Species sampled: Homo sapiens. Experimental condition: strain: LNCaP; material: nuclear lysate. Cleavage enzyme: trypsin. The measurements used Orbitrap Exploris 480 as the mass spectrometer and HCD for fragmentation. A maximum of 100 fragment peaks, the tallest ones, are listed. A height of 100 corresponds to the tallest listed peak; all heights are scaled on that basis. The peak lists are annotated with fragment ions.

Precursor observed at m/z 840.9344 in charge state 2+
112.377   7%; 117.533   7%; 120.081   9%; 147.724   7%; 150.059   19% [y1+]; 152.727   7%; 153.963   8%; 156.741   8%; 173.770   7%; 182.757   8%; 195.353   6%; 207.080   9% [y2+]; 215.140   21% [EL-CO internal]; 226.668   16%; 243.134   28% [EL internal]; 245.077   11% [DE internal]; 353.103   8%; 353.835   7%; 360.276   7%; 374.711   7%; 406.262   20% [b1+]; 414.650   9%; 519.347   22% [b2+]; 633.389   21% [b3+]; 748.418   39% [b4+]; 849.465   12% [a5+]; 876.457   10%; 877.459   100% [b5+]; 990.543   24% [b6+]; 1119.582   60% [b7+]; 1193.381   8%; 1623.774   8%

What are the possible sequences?
(+304.21)-TLNDELEIIEGM, near certain, 99%

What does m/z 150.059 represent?
m/z 150.059 represents y1+, namely the last residue (M), charge 1+.

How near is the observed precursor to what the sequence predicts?
The computed m/z is 840.9379; the error is therefore -4.2 ppm.